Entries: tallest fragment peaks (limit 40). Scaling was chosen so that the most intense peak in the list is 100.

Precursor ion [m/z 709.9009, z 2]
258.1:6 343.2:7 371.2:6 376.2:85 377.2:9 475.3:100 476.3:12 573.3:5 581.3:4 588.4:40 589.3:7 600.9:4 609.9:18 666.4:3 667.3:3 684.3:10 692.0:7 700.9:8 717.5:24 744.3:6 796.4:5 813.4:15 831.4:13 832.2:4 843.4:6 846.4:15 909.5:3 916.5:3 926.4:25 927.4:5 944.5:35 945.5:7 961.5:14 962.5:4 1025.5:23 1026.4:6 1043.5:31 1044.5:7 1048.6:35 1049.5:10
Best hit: SLGLSDEEIVK(+229.16)
Confidence: near certain, 99%
Mods: a TMT 6/10/11-plex tag on K11
Monoisotopic mass: 1417.7867 Da
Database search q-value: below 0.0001
Source protein: Leucine--tRNA ligase, cytoplasmic (LARS1, Q9P2J5)
Location: 163-173
Neutral mass: 1417.787 Da
What each peak is:
258.1 6 b3+
343.2 7 a4+
371.2 6 b4+
376.2 85 y1+
377.2 9 y1+ M+1
475.3 100 y2+
476.3 12 y2+ M+1
573.3 5 b6+
581.3 4 y8++
588.4 40 y3+
589.3 7 y3+ M+1
600.9 4 y9-H2O++
609.9 18 y9++
666.4 3 y10++
667.3 3 unassigned
684.3 10 b7-H2O+
692.0 7 unassigned
700.9 8 prec-H2O++
717.5 24 y4+
744.3 6 unassigned
796.4 5 unassigned
813.4 15 b8-H2O+
831.4 13 b8+
832.2 4 b8+ M+1
843.4 6 unassigned
846.4 15 y5+
909.5 3 unassigned
916.5 3 a9+
926.4 25 b9-H2O+
927.4 5 b9-H2O+ M+1
944.5 35 b9+
945.5 7 b9+ M+1
961.5 14 y6+
962.5 4 y6+ M+1
1025.5 23 b10-H2O+
1026.4 6 b10-H2O+ M+1
1043.5 31 b10+
1044.5 7 b10+ M+1
1048.6 35 y7+
1049.5 10 y7+ M+1

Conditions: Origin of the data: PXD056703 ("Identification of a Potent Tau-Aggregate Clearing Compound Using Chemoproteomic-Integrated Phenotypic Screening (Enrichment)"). Origin (species): Homo sapiens. The sample: strain: SH-SY5Y; material: cell lysate; extract: streptavidin enrichment of probe-labelled proteins. The protein sample was treated with trypsin for digestion. Mass spectrometer Orbitrap Fusion Lumos, fragmentation CID. Expect fragment mass errors of up to 0.5 m/z.